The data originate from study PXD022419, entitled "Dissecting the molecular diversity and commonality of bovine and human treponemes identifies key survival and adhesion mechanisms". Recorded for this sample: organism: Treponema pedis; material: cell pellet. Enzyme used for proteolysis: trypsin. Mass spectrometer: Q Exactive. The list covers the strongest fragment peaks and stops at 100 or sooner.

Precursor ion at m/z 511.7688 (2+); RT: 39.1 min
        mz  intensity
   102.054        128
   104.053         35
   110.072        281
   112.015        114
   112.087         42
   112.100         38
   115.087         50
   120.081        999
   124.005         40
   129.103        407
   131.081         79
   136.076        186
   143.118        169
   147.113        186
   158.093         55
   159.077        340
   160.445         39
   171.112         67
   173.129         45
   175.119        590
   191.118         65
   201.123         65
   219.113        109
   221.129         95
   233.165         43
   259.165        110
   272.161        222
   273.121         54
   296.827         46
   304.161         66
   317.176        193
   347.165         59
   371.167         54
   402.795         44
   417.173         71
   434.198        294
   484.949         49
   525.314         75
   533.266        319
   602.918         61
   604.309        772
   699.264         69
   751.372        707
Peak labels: 175.119 y1, 347.165 y3, 434.198 y4, 533.266 y5, 604.309 y6, 751.372 y7, 159.077 b2, 272.161 b3, 158.093 y1-NH3, 273.121 y2-NH3, 417.173 y4-NH3, 131.081 a2, 143.118 internal-GL-CO, 171.112 internal-GL, 191.118 internal-FA-CO, 219.113 internal-FA, 112.087 imm. R-NH3, 120.081 imm. F
Ranked matches:
1. TGLFAVSGDR, 99%
Mods: none
Molecular formula: C44H71N13O15
Calculated monoisotopic mass: 1021.5193 Da
Share of listed intensity explained: 67%
Cleavages seen: 7 of 9
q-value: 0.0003
Protein match: Positive regulator of sigma(E), RseC/MucC (TPE_1863, S5ZNY1)
Location: 69-78
Neutral mass: 1021.523 Da
Residues whose order the peaks leave open: T1-G2, G8-D9